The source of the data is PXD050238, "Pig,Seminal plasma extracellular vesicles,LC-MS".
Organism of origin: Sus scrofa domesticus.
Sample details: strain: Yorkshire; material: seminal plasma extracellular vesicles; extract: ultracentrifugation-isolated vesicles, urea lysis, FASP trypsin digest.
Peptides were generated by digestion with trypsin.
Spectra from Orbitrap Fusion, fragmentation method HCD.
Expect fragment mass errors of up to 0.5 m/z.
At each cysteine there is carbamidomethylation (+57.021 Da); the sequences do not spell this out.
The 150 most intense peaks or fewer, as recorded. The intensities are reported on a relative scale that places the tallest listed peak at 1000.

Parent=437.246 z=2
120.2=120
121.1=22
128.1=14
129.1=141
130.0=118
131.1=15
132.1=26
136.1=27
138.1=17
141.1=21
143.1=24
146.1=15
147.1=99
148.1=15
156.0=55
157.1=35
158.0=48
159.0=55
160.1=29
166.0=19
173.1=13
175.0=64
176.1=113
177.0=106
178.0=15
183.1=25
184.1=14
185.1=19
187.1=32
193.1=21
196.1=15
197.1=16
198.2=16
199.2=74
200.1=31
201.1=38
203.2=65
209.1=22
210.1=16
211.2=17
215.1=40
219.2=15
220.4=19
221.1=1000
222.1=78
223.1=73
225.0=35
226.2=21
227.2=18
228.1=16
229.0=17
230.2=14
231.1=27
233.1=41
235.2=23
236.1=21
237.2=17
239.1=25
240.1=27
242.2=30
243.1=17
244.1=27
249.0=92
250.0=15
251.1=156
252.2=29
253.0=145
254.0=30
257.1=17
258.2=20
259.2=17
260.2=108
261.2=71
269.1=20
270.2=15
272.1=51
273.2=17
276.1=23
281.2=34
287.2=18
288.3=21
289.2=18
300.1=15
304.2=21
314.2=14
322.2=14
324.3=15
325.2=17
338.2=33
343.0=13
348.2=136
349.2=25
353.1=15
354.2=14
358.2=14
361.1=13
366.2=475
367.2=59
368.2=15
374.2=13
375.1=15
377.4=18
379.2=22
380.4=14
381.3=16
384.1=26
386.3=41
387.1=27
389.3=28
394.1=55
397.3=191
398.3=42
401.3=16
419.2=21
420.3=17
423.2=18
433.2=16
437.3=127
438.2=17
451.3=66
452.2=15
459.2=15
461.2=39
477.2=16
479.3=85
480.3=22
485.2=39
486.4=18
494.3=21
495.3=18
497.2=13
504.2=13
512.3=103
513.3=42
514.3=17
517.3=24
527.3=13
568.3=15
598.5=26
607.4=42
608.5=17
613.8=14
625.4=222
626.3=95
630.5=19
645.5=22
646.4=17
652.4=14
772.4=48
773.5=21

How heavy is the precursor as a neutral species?
From (m/z − 1.00728) × 2 we get 872.477 Da.

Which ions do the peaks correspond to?
147.1 y1; 260.2 y2; 397.3 y3; 512.3 y4; 625.4 y5; 772.4 y6; 249.0 b2; 129.1 y1-H2O; 242.2 y2-H2O; 379.2 y3-H2O; 494.3 y4-H2O; 231.1 b2-H2O; 221.1 a2; 120.2 immonium F; 398.3 y3 13C; 513.3 y4 13C; 626.3 y5 13C; 773.5 y6 13C

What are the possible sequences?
{"TFLDHLK": "near certain, 99%"}

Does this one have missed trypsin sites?
None.

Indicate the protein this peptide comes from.
Solute carrier family 26 member 3 (SLC26A3, A0A4X1V0U0), residues 34 to 40 (shared; other genes: 2).